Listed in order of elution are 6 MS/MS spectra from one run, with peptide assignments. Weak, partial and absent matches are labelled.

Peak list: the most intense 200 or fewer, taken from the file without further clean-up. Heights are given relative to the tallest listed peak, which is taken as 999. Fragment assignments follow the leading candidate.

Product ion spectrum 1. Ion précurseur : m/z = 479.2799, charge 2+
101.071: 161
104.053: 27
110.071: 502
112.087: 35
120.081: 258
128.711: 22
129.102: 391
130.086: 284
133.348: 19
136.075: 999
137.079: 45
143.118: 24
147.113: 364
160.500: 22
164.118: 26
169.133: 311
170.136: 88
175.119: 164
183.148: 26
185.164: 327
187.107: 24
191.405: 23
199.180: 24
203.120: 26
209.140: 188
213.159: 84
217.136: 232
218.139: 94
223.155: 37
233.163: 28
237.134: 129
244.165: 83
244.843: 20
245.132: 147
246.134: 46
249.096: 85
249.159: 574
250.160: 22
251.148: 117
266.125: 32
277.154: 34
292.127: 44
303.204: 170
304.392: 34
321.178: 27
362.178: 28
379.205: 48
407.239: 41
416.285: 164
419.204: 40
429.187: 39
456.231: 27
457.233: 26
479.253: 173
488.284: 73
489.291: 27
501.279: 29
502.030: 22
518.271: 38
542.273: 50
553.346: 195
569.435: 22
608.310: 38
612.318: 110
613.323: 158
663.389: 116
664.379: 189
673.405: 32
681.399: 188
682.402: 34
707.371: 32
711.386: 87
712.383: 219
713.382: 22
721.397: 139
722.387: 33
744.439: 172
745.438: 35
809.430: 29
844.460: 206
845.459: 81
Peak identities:
Imm-Q	101.071
Imm-H	110.071
y1-H2O	129.102
y1-NH3	130.086
Imm-Y	136.075
Imm-Y 13C	137.079
y1	147.113
internal HL-CO	223.155
a2	249.159
a2 13C	250.160
internal HL	251.148
internal QH	266.125
b2	277.154
internal YQ	292.127
y3	303.204
internal QHL	379.205
internal HLGV	407.239
y4	416.285
internal YQH	429.187
b4	542.273
y5	553.346
y6-NH3	664.379
y6	681.399
y6 13C	682.402
b6	712.383
b6 13C	713.382
y7	844.460
y7 13C	845.459
Best candidate: LYQHLGVK
Probability: 98%
Also possible: none in contention
Calculated monoisotopic mass: 956.5444 Da; Matched intensity: 56%

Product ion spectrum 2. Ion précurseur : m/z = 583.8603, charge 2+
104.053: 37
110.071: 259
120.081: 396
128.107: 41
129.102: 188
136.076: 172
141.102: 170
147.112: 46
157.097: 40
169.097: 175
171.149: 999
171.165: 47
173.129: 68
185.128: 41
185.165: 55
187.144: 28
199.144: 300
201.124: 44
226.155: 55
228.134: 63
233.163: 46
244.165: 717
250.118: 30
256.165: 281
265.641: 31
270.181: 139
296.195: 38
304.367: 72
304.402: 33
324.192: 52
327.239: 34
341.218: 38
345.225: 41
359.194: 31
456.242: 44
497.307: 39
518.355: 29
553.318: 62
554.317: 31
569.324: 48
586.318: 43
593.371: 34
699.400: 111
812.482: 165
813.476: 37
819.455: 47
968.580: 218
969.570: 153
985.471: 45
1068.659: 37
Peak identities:
y1-H2O	129.102
y1	147.112
internal VG	157.097
a2	171.149
b2	199.144
y2-H2O	226.155
internal LN	228.134
y2	244.165
b3	256.165
internal GVL	270.181
internal LLN	341.218
y3	359.194
internal LNLD	456.242
y5	586.318
y6	699.400
y7	812.482
y9	968.580
Best candidate: VVGVLLNLDPK
Probability: 99%
Also possible: none in contention
Calculated monoisotopic mass: 1165.7071 Da; Matched intensity: 58%

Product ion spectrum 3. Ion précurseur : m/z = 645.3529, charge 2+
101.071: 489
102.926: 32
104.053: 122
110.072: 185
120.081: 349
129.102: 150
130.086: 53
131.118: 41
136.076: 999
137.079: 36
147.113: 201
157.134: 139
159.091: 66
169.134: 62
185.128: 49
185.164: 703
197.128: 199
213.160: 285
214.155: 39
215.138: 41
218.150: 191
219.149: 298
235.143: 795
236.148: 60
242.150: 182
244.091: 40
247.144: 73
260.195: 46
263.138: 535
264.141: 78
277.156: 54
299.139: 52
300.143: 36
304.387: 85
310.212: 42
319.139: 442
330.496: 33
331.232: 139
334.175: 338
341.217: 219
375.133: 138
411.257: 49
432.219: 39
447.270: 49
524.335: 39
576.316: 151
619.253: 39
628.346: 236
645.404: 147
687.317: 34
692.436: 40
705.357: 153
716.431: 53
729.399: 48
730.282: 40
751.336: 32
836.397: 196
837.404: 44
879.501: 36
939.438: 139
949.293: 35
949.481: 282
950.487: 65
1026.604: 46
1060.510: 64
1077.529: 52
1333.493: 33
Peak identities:
Imm-Q	101.071
Imm-M	104.053
y1-H2O	129.102
y1-NH3	130.086
y1	147.113
a2	185.164
b2	213.160
y2	218.150
y3	331.232
b3	341.217
internal MEN	375.133
y5	576.316
y6	705.357
y7	836.397
y7 13C	837.404
y8	949.481
y8 13C	950.487
y9-NH3	1060.510
y9	1077.529
Best candidate: VLQLMENMLAK
Probability: 99%
Also possible: none in contention
Calculated monoisotopic mass: 1288.6883 Da; Matched intensity: 36%

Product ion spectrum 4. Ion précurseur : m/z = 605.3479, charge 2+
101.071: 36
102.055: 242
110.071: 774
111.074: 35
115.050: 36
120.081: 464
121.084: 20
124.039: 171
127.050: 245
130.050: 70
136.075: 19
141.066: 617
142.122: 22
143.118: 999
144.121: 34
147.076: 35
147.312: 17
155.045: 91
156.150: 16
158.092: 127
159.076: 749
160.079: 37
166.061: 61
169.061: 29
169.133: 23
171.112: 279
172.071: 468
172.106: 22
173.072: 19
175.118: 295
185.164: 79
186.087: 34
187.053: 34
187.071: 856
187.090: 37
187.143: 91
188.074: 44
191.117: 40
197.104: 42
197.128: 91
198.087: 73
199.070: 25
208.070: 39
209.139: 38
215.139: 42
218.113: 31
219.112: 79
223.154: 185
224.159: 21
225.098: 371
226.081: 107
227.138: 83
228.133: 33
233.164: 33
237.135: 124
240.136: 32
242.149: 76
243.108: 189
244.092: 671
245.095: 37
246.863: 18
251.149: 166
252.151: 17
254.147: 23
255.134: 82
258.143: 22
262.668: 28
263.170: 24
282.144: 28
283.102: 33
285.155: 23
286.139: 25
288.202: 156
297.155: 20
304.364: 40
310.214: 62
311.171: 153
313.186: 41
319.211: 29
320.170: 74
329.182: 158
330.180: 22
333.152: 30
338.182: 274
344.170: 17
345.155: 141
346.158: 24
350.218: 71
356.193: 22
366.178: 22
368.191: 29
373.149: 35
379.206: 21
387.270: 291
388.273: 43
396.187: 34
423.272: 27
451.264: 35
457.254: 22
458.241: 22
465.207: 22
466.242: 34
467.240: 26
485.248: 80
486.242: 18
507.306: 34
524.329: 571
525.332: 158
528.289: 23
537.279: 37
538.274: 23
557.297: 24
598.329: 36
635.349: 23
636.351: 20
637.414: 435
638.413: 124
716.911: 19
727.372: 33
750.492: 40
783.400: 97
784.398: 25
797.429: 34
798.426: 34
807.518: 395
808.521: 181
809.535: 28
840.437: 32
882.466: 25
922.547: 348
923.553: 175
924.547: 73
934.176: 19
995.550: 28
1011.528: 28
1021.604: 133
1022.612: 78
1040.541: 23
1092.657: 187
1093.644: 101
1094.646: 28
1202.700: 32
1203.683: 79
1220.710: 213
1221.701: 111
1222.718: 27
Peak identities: -
Best candidate: unknown

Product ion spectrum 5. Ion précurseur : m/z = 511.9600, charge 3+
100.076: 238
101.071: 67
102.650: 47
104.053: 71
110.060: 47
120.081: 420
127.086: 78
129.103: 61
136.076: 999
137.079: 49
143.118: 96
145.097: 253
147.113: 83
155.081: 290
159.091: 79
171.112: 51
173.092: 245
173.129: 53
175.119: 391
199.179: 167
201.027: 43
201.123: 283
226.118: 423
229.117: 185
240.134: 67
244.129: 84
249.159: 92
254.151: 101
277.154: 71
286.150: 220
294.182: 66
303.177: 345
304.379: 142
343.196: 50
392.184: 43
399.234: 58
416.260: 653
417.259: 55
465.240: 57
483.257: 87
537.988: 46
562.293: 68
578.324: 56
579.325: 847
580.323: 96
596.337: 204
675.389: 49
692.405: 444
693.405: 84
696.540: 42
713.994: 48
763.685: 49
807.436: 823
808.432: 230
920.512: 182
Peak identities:
Imm-Q	101.071
Imm-Y	136.076
Imm-Y 13C	137.079
internal AV-CO	143.118
a2	145.097
b2-H2O	155.081
internal AV	171.112
b2	173.092
y1	175.119
internal ID-CO	201.123
b3-H2O	226.118
internal ID	229.117
b3	244.129
internal LY-CO	249.159
internal LY	277.154
y2-NH3	286.150
y2	303.177
b4	343.196
y3-NH3	399.234
y3	416.260
b6-H2O	483.257
y4-NH3	562.293
y4	579.325
y4 13C	580.323
y10++	596.337
y5	692.405
y5 13C	693.405
y6	807.436
y6 13C	808.432
y7	920.512
Best candidate: ATAVGTLIDLYLQR
Probability: 99%
Also possible: none in contention
Calculated monoisotopic mass: 1532.8562 Da; Matched intensity: 78%

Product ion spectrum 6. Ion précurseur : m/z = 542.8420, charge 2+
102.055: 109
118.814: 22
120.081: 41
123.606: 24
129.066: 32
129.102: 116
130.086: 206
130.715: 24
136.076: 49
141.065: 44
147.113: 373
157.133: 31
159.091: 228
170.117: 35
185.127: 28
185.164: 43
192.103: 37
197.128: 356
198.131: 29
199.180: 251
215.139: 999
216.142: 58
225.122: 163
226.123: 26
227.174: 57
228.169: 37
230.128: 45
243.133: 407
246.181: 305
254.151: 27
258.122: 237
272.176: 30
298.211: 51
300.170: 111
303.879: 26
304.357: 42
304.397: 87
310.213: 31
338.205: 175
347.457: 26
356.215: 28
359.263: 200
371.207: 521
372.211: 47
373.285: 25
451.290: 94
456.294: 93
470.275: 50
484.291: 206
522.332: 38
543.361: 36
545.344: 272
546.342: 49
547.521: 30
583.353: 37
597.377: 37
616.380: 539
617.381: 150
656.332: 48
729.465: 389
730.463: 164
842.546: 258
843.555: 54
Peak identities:
a1	102.055
y1-H2O	129.102
y1-NH3	130.086
y1	147.113
internal LA-CO	157.133
Imm-W	159.091
internal LA	185.127
internal LL-CO	199.180
a2	215.139
a2 13C	216.142
b2-H2O	225.122
b2-H2O 13C	226.123
internal LL	227.174
y2-H2O	228.169
internal AW-CO	230.128
b2	243.133
y2	246.181
internal AW	258.122
internal WL-CO	272.176
internal LLA	298.211
internal WL	300.170
b3-H2O	338.205
b3	356.215
y3	359.263
internal LAW	371.207
internal LAW 13C	372.211
b4-H2O	451.290
internal AWLV	470.275
internal LLAW	484.291
b5-H2O	522.332
y4	545.344
y4 13C	546.342
y5	616.380
y5 13C	617.381
y6	729.465
y6 13C	730.463
y7	842.546
y7 13C	843.555
Best candidate: ELLLAWLVK
Probability: 99%
Also possible: none in contention
Calculated monoisotopic mass: 1083.6692 Da; Matched intensity: 85%

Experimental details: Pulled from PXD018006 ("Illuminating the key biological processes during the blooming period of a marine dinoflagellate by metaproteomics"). Sampled organism(s): Prorocentrum donghaiense. Sample details: material: cells (field phytoplankton); setting: coastal sea, dinoflagellate bloom area; extract: tryptic peptides, high-pH reversed-phase fraction. Proteins were cut into peptides with trypsin. Recorded with HCD fragmentation (instrument: Q Exactive HF).